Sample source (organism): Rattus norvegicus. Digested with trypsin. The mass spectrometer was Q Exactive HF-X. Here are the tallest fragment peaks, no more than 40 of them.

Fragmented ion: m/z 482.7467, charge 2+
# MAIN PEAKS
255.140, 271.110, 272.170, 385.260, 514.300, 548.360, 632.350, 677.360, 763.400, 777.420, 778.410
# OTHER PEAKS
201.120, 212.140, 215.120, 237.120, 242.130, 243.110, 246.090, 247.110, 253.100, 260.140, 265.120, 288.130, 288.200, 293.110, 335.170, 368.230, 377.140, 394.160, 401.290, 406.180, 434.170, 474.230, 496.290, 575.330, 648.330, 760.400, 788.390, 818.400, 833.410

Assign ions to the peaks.
y2 +PR 272.17, y3 +L 385.26, y4 +E 514.30, y5 +Y 677.36, y6 +T 778.41, b2 +WT 288.13, y3-NH3 368.23, y4-H2O 496.29, y6-H2O 760.40, a2 260.14, precursor-NH3++ 474.23, int(TY) 265.12, int(TYE) 394.16

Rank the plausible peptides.
WTYELPR [99%]

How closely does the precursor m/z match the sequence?
Computed m/z 482.7480, giving -2.7 ppm error.

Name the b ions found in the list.
b2.